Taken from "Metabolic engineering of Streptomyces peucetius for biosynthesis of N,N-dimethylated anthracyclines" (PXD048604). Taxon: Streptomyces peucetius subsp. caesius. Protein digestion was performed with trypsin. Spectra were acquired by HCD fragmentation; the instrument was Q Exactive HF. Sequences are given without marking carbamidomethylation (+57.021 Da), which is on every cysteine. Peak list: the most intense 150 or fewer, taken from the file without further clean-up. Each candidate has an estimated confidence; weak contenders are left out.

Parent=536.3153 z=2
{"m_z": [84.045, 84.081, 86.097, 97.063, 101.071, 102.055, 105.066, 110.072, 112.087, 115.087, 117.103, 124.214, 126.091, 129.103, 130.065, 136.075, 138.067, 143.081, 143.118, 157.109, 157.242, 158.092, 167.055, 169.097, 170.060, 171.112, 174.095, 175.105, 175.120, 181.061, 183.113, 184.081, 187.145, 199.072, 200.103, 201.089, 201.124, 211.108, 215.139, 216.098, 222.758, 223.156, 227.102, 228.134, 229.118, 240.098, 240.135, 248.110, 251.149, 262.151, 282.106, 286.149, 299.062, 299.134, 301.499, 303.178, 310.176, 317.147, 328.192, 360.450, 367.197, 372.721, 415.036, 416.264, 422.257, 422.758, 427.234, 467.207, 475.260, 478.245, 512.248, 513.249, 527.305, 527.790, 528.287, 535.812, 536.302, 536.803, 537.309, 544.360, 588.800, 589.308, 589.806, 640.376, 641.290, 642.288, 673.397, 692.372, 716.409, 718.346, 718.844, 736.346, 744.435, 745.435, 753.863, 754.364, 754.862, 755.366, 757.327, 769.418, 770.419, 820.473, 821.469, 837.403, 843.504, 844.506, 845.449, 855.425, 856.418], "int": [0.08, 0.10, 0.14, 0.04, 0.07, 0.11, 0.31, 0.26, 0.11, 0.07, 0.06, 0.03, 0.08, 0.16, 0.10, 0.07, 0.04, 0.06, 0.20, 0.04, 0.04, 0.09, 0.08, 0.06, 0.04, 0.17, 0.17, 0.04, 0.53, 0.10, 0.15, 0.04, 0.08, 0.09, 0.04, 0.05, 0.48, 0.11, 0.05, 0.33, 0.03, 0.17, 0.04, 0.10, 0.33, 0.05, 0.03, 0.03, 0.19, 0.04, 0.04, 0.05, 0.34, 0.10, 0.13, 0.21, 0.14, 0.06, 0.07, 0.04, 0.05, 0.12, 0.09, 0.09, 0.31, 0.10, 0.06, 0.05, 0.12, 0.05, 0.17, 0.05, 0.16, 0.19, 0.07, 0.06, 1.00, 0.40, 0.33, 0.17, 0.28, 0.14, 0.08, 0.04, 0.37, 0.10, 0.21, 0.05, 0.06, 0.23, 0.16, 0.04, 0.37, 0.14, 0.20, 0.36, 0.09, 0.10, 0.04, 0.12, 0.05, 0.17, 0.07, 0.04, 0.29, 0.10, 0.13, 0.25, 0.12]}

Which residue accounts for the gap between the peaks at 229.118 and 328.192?
A gap of 99.074 fits valine (V), residue mass 99.068.

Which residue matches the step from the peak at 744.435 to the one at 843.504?
Spacing 99.069 -> valine (V), residue mass 99.068.

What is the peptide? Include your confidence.
EVVAEKLQR, very strong

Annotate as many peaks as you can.
imm. E-18	84.045
imm. K-17	84.081
imm. L/I	86.097
imm. Q	101.071
a1	102.055
imm. R-17	112.087
y1-18	157.109
y1-17	158.092
y1	175.120
a2	201.124
b2-18	211.108
b2	229.118
y2-17	286.149
y2	303.178
b3-18	310.176
b3	328.192
y6^2	372.721
y3	416.264
y7^2	422.257
y7^2 iso1	422.758
parent-18^2	527.305
parent-17^2	527.790
parent-17^2 iso1	528.287
y4	544.360
y5	673.397
y6	744.435
y6 iso1	745.435
y7	843.504
y7 iso1	844.506
Apparently also in the isolation window: SQTIESYSR, 2+, precursor 535.76. Ions: b2 216.098, y2 262.151, b3 317.147, y4 512.248, y5 641.290, y7 855.425